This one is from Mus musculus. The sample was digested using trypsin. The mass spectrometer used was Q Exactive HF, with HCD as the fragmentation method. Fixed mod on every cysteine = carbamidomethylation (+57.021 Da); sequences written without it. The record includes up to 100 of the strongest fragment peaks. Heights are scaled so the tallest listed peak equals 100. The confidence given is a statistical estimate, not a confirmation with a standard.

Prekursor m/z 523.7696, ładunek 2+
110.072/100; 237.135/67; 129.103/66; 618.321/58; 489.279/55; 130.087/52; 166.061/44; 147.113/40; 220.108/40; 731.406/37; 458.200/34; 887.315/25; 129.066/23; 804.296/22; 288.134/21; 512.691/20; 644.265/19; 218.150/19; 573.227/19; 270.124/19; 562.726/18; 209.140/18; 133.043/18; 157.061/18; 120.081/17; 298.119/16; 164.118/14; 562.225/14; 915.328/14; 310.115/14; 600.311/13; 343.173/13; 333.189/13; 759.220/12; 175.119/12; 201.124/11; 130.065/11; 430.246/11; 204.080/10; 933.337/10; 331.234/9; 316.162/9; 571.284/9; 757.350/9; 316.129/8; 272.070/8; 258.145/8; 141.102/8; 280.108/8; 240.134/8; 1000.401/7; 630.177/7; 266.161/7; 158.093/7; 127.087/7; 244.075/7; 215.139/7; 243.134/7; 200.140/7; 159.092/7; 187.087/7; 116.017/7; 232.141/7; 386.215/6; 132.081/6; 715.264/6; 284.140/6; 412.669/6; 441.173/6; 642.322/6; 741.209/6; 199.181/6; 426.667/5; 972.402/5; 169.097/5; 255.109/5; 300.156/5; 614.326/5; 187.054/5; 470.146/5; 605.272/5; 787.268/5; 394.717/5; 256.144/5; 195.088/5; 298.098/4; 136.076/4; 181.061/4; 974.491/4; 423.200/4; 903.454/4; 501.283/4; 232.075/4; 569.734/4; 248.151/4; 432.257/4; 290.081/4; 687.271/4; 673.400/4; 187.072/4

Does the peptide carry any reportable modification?
The answer is no.

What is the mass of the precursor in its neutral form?
Neutral mass = 2 × (m/z − 1.00728) = 1045.525 Da.

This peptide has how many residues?
Its length is 9 residues.

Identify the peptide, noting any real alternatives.
EWIEGVTGR (secure)

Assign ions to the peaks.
{"y1": 175.119, "y2": 232.141, "y3": 333.189, "y4": 432.257, "y5": 489.279, "y6": 618.321, "y7": 731.406, "b2": 316.129, "y1-NH3": 158.093, "y3-NH3": 316.162, "y6-H2O": 600.311, "b2-H2O": 298.119, "a2": 288.134, "imm. W": 159.092}

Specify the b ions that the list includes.
b2.

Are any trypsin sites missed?
No site was missed.

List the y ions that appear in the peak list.
y1, y2, y3, y4, y5, y6 and y7.